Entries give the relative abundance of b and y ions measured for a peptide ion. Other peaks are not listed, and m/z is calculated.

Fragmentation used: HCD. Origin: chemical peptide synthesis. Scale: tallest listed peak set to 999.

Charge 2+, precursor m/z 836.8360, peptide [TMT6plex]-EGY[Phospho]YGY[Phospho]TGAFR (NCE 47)
x 1014.408 intensity 90 ion y8
x 879.349 intensity 330 ion b5
x 851.345 intensity 50 ion y7
x 822.327 intensity 140 ion b4
x 794.323 intensity 190 ion y6
x 659.264 intensity 290 ion b3
x 551.294 intensity 200 ion y5
x 450.246 intensity 210 ion y4
x 416.234 intensity 340 ion b2
x 393.224 intensity 140 ion y3
x 359.213 intensity 400 ion b1
x 322.187 intensity 180 ion y2
x 175.119 intensity 999 ion y1

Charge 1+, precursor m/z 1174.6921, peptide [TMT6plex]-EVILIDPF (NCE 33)
x 912.560 intensity 899 ion b6
x 797.533 intensity 340 ion b5
x 684.449 intensity 999 ion b4
x 571.365 intensity 889 ion b3
x 458.281 intensity 609 ion b2
x 378.166 intensity 30 ion y3
x 359.213 intensity 310 ion b1
x 263.139 intensity 60 ion y2

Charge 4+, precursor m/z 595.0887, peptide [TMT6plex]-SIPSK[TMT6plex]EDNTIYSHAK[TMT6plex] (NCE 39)
x 1001.536 intensity 25 ion b14^2
x 897.488 intensity 86 ion b12^2
x 853.972 intensity 99 ion b11^2
x 834.467 intensity 259 ion y5
x 772.440 intensity 308 ion b10^2
x 715.898 intensity 765 ion b9^2
x 671.404 intensity 370 ion y4
x 665.374 intensity 469 ion b8^2
x 644.347 intensity 37 ion b13^3
x 614.371 intensity 25 ion b4
x 608.353 intensity 542 ion b7^2
x 584.372 intensity 308 ion y3
x 550.839 intensity 160 ion b6^2
x 486.318 intensity 185 ion b5^2
x 447.313 intensity 999 ion y2
x 430.286 intensity 308 ion b2
x 417.737 intensity 136 ion y5^2
x 376.276 intensity 679 ion y1
x 336.206 intensity 160 ion y4^2
x 317.202 intensity 160 ion b1
x 292.690 intensity 382 ion y3^2

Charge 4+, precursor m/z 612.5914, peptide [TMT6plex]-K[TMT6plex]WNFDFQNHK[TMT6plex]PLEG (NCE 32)
x 1149.646 intensity 30 ion b5
x 1023.578 intensity 30 ion y7
x 838.441 intensity 130 ion b9^2
x 772.477 intensity 240 ion y5
x 769.911 intensity 509 ion b8^2
x 712.890 intensity 390 ion b7^2
x 678.382 intensity 999 ion b10^3
x 649.856 intensity 130 ion y9^2
x 648.861 intensity 200 ion b6^2
x 587.428 intensity 30 ion b1
x 576.322 intensity 130 ion y8^2
x 575.326 intensity 769 ion b5^2
x 559.296 intensity 130 ion b9^3
x 517.813 intensity 50 ion b4^2
x 455.271 intensity 80 ion y6^2
x 444.279 intensity 80 ion b3^2
x 415.219 intensity 529 ion y4
x 387.257 intensity 30 ion b2^2
x 318.166 intensity 70 ion y3
x 294.218 intensity 100 ion b1^2
x 205.082 intensity 40 ion y2